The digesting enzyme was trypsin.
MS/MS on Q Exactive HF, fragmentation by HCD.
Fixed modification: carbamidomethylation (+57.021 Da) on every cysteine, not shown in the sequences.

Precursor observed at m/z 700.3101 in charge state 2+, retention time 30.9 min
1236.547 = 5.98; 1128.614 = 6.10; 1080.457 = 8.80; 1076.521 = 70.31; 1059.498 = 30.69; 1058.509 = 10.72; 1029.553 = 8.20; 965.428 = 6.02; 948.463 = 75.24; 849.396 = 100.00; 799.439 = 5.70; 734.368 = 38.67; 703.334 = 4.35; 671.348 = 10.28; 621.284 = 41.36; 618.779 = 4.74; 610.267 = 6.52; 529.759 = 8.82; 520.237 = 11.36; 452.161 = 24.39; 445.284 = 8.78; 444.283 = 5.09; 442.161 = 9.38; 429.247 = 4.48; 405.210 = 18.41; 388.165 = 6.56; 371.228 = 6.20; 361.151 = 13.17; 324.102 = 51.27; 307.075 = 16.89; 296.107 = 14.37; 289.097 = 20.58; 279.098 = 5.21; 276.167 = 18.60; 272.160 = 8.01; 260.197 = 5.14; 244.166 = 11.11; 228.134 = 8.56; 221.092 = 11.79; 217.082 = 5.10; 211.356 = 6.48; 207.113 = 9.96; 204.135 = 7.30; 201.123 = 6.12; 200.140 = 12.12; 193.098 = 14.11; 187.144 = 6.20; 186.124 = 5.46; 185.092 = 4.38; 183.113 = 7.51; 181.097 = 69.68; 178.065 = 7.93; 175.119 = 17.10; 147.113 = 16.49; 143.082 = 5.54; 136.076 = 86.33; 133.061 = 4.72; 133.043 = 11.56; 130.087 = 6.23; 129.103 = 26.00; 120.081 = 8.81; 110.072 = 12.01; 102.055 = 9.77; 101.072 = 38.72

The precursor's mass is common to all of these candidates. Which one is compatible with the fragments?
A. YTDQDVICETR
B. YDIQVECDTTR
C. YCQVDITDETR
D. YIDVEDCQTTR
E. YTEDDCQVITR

C = YCQVDITDETR. Matched b and y ions per candidate: 5 for A, 6 for B, 13 for C, 4 for D and 4 for E.

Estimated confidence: very high
Peak assignments: imm Q at 101.072; imm E at 102.055; imm C(cam) at 133.043; imm Y at 136.076; y1 at 175.119; int(QV-CO) at 200.140; int(TD) at 217.082; int(QV) at 228.134; y2 at 276.167; int(CQ) at 289.097; a2 at 296.107; b2 at 324.102; int(CQV) at 388.165; y3 at 405.210; b3 at 452.161; y4 at 520.237; y9-H2O 2+ at 529.759; y10-NH3 2+ at 610.267; y10 2+ at 618.779; y5 at 621.284; y6 at 734.368; y7 at 849.396; y8 at 948.463; y9-H2O at 1058.509; y9-NH3 at 1059.498; y9 at 1076.521; y10 at 1236.547